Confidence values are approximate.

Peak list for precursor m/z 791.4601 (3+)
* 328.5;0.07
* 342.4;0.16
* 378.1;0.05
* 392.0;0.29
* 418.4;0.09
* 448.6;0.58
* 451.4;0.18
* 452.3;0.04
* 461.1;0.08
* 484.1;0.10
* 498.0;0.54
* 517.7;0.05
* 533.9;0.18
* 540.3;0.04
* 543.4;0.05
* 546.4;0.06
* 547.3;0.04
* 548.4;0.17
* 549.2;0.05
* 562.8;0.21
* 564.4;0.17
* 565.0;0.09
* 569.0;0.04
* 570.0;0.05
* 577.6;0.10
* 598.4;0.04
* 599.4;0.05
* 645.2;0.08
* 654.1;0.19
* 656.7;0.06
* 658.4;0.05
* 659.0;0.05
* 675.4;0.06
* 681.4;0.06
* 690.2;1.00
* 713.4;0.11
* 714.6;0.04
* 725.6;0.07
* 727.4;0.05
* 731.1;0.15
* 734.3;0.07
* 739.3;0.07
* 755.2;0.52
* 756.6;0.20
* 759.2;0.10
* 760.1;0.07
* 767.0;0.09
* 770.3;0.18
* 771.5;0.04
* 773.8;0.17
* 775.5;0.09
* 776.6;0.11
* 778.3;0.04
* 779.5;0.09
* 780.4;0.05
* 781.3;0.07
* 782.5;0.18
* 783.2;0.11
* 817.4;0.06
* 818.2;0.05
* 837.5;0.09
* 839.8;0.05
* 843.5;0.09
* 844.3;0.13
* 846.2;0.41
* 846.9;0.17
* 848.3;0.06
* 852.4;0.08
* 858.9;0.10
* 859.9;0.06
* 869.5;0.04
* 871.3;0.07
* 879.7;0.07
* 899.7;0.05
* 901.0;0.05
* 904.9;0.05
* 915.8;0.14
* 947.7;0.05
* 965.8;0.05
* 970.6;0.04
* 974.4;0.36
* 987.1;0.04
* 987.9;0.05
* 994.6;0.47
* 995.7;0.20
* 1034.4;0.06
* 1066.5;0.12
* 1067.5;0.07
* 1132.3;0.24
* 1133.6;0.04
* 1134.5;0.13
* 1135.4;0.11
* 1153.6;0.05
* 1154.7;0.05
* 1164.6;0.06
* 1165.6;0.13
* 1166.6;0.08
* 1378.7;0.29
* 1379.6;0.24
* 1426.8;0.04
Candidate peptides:
* [TMTpro]-QLHVLVPQSPPTDLPGLTR, probability 99%
Modified residues: a TMTpro tag on the N-terminus
Molecular formula: C101[13C]7H179N27[15N]2O30
Precursor error: +1.5 ppm
Share of listed intensity explained: 40%
Backbone bonds with an ion: 9 of 18
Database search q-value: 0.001
Source protein: Mediator of RNA polymerase II transcription subunit 26 (MED26, O95402)
Protein's organism: Homo sapiens
Neutral mass: 2371.358 Da
Residues whose order the peaks leave open: L2-H3, P7-Q8, P10-D13, P15-R19
Fragment ions: 690.2 = y13++, 448.6 = b5++, 498.0 = b6++, 994.6 = b6, 1378.7 = y13, 392.0 = b4++, 1379.6 = y13 M+1, 995.7 = b6 M+1, 654.1 = b9++, 533.9 = y10++, 782.5 = b4, 342.4 = b3++, 915.8 = b14++, 1066.5 = y10, 858.9 = b13++, 577.6 = y11++, 1067.5 = y10 M+1, 739.3 = y14++, 543.4 = y5, 1153.6 = y11, 970.6 = y18++

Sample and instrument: The specimen is from Homo sapiens. For digestion, trypsin was used. Instrument used: Orbitrap Fusion Lumos. Fragmentation used: CID. Fragment m/z values are accurate only to about 0.5.